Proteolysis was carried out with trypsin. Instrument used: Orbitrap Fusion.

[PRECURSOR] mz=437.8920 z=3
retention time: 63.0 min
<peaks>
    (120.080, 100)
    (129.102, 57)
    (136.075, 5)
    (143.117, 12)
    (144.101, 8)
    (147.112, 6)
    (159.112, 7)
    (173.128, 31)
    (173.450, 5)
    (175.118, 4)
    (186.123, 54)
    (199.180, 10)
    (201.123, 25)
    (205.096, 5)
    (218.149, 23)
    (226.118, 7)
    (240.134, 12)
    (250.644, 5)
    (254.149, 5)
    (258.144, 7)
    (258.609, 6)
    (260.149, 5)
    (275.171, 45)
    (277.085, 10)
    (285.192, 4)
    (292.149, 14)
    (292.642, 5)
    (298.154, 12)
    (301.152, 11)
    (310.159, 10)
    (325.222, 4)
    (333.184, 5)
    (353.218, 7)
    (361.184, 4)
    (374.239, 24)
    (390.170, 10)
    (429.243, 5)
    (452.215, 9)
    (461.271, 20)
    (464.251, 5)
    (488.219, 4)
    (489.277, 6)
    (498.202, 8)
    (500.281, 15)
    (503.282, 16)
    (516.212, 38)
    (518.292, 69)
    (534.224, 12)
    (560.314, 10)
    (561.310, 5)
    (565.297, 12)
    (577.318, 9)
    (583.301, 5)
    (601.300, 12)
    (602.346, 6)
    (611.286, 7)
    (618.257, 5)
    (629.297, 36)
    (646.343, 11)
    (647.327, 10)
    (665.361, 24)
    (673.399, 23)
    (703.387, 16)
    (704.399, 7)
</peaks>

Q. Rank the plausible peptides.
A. EKM(ox)ELFGSVGKA
Probability correct: 99%
Runners-up: -

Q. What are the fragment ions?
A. 120.08: immonium F, 186.12: internal GK, 201.12: y2-NH3, 205.10: internal FG, 218.15: y2, 240.13: b2-H2O, 250.64: y6-H2O^2+, 258.14: b2, 258.61: b4-H2O^2+, 275.17: y3, 277.09: internal M(ox)E, 285.19: internal VGK, 301.15: internal GSVG, 333.18: y7^2+, 374.24: y4, 390.17: internal M(ox)EL, 461.27: y5, 500.28: y6-H2O, 516.21: b4-H2O, 518.29: y6, 534.22: b4, 583.30: y11-NH3^2+, 629.30: b5-H2O, 665.36: y7

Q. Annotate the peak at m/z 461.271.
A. You are looking at y5 at m/z 461.271, which corresponds to the last 5 residues (SVGKA), charge 1+.

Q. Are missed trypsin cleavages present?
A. Yes, 2: after K2 and K11.

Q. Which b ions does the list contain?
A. b2 and b4.

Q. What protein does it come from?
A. Class II fructose-1,6-bisphosphate aldolase (fba, A0A3E2VSQ5, Enterocloster citroniae), residues 276 to 287; it is shared, with other genes numbering 2.